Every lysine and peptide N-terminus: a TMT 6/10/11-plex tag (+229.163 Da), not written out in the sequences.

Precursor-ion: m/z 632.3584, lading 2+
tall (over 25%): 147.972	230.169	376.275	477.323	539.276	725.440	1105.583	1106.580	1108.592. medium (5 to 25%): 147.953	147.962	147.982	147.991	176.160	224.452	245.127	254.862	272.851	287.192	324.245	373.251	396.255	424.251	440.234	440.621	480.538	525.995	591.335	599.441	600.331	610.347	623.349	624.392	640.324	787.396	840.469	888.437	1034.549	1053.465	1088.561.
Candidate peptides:
1. GHDTFTK (confidence 0.99)
Mods: only the fixed ones | Molecular formula: C51[13C]8H92N12[15N]2O16 | Explained intensity: 48% | Backbone bonds with an ion: 6 of 6 | Protein match: Streptavidin (P22629) | Position in protein: 150-156 | Taxon: Streptomyces avidinii | Measured neutral mass: 1262.702 Da
Peak annotations:
376.275  y1
477.323  y2
624.392  y3
725.440  y4
840.469  y5
287.192  b1
424.251  b2
539.276  b3
640.324  b4
787.396  b5
888.437  b6
396.255  a2
623.349  p-H2O^2
230.169  intact tag

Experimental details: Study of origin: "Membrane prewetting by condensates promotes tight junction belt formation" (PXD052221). In terms of species, the sample is from Canis lupus familiaris. Sample details: strain: MDCK-II. The protein sample was treated with trypsin for digestion. Source instrument: Orbitrap Fusion Lumos.